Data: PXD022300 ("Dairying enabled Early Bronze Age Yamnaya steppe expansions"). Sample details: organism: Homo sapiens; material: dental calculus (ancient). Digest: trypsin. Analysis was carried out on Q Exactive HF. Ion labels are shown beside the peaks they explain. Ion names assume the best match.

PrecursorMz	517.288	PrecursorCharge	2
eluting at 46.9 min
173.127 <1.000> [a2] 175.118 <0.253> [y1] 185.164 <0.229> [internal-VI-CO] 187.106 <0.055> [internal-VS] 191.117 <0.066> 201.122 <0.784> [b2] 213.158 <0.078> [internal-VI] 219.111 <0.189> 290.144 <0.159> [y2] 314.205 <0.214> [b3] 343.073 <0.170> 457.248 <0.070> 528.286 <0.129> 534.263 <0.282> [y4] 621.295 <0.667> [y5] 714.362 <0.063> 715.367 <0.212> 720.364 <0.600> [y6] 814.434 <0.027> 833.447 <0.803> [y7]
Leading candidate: TVIVSPFDR
Confidence: low
Alternatives: TVLVSPFDR - low
The sequence fits with Ile and with Leu.